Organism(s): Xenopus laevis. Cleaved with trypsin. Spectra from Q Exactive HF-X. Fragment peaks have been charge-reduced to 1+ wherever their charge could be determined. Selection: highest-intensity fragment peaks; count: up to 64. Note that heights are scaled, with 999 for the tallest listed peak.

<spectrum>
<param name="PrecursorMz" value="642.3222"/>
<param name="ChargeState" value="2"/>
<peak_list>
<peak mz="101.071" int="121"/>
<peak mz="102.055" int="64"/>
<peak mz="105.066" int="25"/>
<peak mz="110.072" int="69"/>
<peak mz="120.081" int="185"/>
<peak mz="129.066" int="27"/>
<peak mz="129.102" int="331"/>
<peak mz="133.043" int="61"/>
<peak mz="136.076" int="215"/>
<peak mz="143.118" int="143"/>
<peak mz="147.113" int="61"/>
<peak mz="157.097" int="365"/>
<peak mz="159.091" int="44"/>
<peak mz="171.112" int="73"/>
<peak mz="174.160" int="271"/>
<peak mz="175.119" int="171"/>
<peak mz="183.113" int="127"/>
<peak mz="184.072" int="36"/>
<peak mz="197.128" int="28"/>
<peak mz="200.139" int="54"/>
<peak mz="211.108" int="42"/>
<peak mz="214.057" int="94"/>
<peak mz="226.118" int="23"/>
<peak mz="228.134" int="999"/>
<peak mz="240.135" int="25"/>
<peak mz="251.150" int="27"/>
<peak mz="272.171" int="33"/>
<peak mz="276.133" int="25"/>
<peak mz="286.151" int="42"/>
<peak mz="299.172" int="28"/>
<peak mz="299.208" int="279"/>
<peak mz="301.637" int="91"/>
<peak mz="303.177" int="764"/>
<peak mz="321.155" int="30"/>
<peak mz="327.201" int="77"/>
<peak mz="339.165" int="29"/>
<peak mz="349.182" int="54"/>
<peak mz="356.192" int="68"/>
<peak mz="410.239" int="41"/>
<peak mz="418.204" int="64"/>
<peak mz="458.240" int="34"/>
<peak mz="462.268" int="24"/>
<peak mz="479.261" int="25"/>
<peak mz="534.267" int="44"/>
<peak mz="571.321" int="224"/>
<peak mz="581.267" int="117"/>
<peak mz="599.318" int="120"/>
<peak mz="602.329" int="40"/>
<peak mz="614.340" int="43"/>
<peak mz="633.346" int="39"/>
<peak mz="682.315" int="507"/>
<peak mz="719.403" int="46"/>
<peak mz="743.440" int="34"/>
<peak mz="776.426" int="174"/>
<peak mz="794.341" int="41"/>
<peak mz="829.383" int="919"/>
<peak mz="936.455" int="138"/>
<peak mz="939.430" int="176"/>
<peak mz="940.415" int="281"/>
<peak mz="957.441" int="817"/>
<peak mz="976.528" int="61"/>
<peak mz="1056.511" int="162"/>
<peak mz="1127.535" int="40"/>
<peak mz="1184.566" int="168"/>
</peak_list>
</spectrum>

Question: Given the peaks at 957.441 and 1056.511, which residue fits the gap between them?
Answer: The spacing of 99.070 matches valine (V), whose residue mass is 99.068.

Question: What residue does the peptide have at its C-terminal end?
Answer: R, arginine.

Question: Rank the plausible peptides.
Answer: {"VGAVQFTYDQR": 0.99}

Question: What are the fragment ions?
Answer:
- imm(Q), 101.07
- imm(F), 120.08
- int. GA, 129.07
- a2, 129.10
- imm(Y), 136.08
- int. AV-CO, 143.12
- b2, 157.10
- int. AV, 171.11
- y1, 175.12
- a3, 200.14
- b3, 228.13
- int. QF, 276.13
- y2-NH3, 286.15
- int. AVQ, 299.17
- a4, 299.21
- y2, 303.18
- b4, 327.20
- int. GAVQ, 356.19
- y3, 418.20
- y4, 581.27
- b6, 602.33
- y5, 682.32
- y6, 829.38
- y7-H2O, 939.43
- y7-NH3, 940.42
- y7, 957.44
- y8, 1056.51
- y10, 1184.57

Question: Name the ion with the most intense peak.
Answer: The signal at m/z 228.134 corresponds to b3, namely the first 3 residues (VGA), charge 1+.

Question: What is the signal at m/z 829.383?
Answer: The peak at m/z 829.383 comes from y6, that is, the last 6 residues (FTYDQR), charge 1+.